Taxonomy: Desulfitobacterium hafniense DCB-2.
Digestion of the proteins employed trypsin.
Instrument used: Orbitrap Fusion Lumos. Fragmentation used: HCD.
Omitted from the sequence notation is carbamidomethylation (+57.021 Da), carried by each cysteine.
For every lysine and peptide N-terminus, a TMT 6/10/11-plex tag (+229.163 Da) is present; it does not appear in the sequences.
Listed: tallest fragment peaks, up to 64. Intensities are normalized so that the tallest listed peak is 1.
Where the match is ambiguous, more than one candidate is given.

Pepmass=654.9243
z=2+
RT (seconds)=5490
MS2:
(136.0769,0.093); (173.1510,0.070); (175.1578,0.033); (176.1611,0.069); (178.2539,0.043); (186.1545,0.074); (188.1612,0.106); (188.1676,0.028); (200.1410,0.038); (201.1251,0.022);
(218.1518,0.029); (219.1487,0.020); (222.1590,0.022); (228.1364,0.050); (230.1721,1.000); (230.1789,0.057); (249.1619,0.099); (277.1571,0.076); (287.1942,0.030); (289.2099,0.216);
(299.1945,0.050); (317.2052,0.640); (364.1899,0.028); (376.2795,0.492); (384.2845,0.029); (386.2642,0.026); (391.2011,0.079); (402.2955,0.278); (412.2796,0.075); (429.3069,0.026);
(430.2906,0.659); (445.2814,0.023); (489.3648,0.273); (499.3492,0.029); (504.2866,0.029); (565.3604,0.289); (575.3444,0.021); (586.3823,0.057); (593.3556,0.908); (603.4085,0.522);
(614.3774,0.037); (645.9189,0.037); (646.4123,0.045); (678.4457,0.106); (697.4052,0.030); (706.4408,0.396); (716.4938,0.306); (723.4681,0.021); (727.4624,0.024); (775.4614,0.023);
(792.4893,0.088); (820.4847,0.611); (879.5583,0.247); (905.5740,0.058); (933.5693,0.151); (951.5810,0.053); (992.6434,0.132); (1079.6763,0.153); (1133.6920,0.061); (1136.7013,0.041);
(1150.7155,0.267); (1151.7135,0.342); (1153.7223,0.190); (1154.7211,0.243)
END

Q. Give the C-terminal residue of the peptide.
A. Lysine, symbol K.

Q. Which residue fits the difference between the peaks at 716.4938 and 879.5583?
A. The difference is 163.0645, which corresponds to tyrosine (Y), residue mass 163.0633.

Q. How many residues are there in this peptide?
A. The peptide has 7 residues.

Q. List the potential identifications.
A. SLYINIK
Match confidence: confident

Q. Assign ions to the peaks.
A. imm(Y) 136.0769 | int IN-CO 200.1410 | int IN 228.1364 | cleaved tag 230.1721 | int LY-CO 249.1619 | int LY 277.1571 | a1 289.2099 | b1 317.2052 | y1 376.2795 | int YIN 391.2011 | a2 402.2955 | b2-H2O 412.2796 | b2 430.2906 | y2 489.3648 | int LYIN 504.2866 | a3 565.3604 | b3-H2O 575.3444 | y3-NH3 586.3823 | b3 593.3556 | y3 603.4085 | precursor-H2O(2+) 645.9189 | precursor-NH3(2+) 646.4123 | a4 678.4457 | b4 706.4408 | y4 716.4938 | a5 792.4893 | b5 820.4847 | y5 879.5583 | a6 905.5740 | b6 933.5693 | y6 992.6434